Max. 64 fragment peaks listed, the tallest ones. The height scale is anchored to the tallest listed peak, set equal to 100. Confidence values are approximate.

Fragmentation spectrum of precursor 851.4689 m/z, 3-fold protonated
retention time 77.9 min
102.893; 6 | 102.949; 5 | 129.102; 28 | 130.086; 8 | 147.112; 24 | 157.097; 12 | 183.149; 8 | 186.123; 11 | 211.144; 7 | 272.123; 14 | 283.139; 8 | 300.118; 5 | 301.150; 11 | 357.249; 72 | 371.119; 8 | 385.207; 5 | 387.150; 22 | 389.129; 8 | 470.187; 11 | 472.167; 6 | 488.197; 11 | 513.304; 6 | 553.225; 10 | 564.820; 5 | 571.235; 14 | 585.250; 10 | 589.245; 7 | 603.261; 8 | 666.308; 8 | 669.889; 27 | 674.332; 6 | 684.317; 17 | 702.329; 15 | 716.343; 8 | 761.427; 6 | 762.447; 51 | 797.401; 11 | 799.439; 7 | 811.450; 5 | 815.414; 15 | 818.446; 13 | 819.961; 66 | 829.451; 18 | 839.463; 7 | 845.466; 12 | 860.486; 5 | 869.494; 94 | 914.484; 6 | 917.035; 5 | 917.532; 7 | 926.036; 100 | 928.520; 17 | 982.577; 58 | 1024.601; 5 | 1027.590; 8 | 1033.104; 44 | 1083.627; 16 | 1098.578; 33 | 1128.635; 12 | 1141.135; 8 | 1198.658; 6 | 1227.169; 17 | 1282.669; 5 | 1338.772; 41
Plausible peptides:
* VGDDTTLLVDGKPITVVSNRDPLK - 99%
Modifications: none; Theoretical neutral mass: 2551.3857 Da; Error: -0.3 ppm; Protein: Glyceraldehyde-3-phosphate dehydrogenase (AXG93_812s1060, A0A176VZ06); Taxon: Marchantia polymorpha; Measured neutral mass: 2551.385 Da
Peak annotations: 129.102 is a2 | 130.086 is y1-NH3 | 147.112 is y1 | 157.097 is b2 | 183.149 is internal-PI-CO | 186.123 is internal-GK | 211.144 is internal-PI | 272.123 is b3 | 301.150 is internal-DGK | 357.249 is y3 | 385.207 is internal-LVDG | 387.150 is b4 | 389.129 is internal-GDDT | 470.187 is b5-H2O | 488.197 is b5 | 564.820 is y10^2+ | 571.235 is b6-H2O | 589.245 is b6 | 669.889 is y12^2+ | 674.332 is a7 | 684.317 is b7-H2O | 702.329 is b7 | 762.447 is y14^2+ | 797.401 is b8-H2O | 799.439 is y22^3+ | 815.414 is b8 | 818.446 is y23^3+ | 819.961 is y15^2+ | 829.451 is y7 | 845.466 is precursor-H2O^3+ | 860.486 is y16-H2O^2+ | 869.494 is y16^2+ | 914.484 is b9 | 917.035 is y17-H2O^2+ | 917.532 is y17-NH3^2+ | 926.036 is y17^2+ | 928.520 is y8 | 982.577 is y18^2+ | 1027.590 is y9 | 1033.104 is y19^2+ | 1083.627 is y20^2+ | 1098.578 is b21^2+ | 1128.635 is y10 | 1141.135 is y21^2+ | 1198.658 is y22^2+ | 1227.169 is y23^2+ | 1338.772 is y12

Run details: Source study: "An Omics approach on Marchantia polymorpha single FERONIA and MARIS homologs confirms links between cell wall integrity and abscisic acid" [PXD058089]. The biological source of the sample is Marchantia polymorpha. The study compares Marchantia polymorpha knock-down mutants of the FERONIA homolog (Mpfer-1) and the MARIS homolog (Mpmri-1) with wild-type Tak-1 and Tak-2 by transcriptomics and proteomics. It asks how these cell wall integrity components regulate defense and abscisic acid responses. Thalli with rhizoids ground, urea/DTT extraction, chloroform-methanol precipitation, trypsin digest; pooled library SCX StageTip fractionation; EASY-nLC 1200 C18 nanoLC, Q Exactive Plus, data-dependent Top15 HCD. Conditions of this sample: run type: fraction series; material: thallus with rhizoids; pooled conditions: Tak-1, Tak-2, Mpfer-1, Mpmri-1; extract: strong cation exchange fractionation; fraction: SCX fraction 7. The proteins had been digested by trypsin. Instrument used: Q Exactive Plus. Fragmentation used: HCD.